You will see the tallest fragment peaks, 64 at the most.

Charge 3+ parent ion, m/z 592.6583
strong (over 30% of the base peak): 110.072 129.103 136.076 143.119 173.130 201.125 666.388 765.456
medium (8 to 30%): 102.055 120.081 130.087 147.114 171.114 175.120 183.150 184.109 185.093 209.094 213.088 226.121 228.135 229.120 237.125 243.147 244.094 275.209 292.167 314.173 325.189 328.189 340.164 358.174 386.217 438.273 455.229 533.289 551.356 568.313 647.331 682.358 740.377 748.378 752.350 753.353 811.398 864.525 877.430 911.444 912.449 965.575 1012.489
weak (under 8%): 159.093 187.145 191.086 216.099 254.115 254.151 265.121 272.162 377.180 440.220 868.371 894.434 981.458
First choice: NKDPLNETVVDLYKK - almost certain
Modified residues: none
Bonds covered: 13 of 14
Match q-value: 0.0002
Stretches of unproven order: N1-K2
Identified fragments: y1 at 147.114; y2 at 275.209; y3 at 438.273; y4 at 551.356; y5 at 666.388; y6 at 765.456; y7 at 864.525; y8 at 965.575; b2 at 243.147; b3 at 358.174; b4 at 455.229; b5 at 568.313; b6 at 682.358; b7 at 811.398; b8 at 912.449; y1-H2O at 129.103; y1-NH3 at 130.087; b2-NH3 at 226.121; b3-H2O at 340.164; b8-H2O at 894.434; VVD internal at 314.173; PLN internal at 325.189; VDL internal at 328.189; DPLN internal at 440.220; imm(E) at 102.055; imm(Y) at 136.076

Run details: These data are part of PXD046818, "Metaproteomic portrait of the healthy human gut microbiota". Re-analysis of ten public label-free fecal metaproteomics datasets from healthy adults across several countries, aiming to define core and variable gut microbial functions and taxon contributions to metabolic pathways. Results are rank-based or averaged across datasets because preparation and analytical methods differ. Proteins were cut into peptides with trypsin. Instrument: orbitrap (fragmentation by HCD).